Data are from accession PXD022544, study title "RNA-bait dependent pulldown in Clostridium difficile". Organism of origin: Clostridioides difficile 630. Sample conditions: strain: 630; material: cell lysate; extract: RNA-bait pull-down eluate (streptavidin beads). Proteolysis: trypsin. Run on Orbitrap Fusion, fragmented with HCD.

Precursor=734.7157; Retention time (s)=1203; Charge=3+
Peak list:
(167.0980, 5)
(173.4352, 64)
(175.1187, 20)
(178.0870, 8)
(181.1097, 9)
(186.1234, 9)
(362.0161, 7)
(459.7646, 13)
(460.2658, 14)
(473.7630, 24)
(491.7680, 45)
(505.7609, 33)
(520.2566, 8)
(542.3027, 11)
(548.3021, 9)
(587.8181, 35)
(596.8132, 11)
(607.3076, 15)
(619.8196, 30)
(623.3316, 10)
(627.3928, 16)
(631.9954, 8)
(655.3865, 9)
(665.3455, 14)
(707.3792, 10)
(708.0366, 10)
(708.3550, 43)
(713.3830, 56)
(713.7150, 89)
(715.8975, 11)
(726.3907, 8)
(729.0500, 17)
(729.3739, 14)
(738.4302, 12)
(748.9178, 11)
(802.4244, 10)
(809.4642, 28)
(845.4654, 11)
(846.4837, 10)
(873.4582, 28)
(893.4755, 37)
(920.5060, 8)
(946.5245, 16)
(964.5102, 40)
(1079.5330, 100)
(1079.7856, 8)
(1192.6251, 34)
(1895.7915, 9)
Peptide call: TRNIGIM(ox)AHIDAGKTTTTER [almost certain]
Modifications: oxidation on M7
Monoisotopic mass: 2201.1223 Da
Precursor error: +1.4 ppm
Matched intensity: 70%
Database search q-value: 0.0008
From protein: Elongation factor G (fusA, Q18CF4)
Residues: 10-29
Measured neutral mass: 2201.125 Da
Matched peaks: y(1) at 175.1187, y(5) at 607.3076, y(6) at 708.3550, y(8) at 893.4755, y(9) at 964.5102, y(10) at 1079.5330, y(11) at 1192.6251, y(11)++ at 596.8132, y(12)++ at 665.3455, b(5) at 542.3027, b(6) at 655.3865, b(7) at 802.4244, b(8) at 873.4582, b(9)++ at 505.7609, b(11)++ at 619.8196, y(11)-H2O++ at 587.8181, b(3)-NH3++ at 178.0870, b(7)-CH4SO at 738.4302, b(8)-CH4SO at 809.4642, b(9)-CH4SO at 946.5245, a(6) at 627.3928, a(8) at 845.4654, prec-CH4SO+++ at 713.3830, prec-NH3+++ at 729.0500, internal-GK at 186.1234, prec-CH4SO+++ isotope at 713.7150